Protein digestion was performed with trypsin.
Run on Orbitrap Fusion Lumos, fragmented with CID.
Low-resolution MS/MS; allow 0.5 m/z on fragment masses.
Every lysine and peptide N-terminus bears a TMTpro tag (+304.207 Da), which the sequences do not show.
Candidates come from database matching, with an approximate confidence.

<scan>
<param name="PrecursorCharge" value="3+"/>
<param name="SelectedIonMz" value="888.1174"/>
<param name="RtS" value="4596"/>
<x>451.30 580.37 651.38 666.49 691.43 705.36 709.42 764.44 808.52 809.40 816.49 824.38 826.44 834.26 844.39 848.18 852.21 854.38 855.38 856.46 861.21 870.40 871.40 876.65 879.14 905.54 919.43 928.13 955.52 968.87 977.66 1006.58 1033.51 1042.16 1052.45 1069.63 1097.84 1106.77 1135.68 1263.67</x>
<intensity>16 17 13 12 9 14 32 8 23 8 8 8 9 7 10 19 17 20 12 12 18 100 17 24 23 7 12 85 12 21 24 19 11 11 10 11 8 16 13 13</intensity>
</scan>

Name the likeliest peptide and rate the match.
- GSSLDEIEQSENNFVEEK (99%)

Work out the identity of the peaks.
{"451.30": "y1+", "580.37": "y2+", "691.43": "y3-H2O+ or y9-H2O++", "709.42": "y3+", "808.52": "y4+", "809.40": "y4+ isotope", "854.38": "b13++", "876.65": "y12-H2O++", "928.13": "b14++", "955.52": "y5+", "977.66": "b15++", "1006.58": "b7+", "1042.16": "b16++", "1069.63": "y6+", "1106.77": "b17++", "1135.68": "b8+", "1263.67": "b9+"}

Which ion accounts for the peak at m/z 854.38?
At m/z 854.38 the ion is b13++, which denotes the first 13 residues (GSSLDEIEQSENN), charge 2+.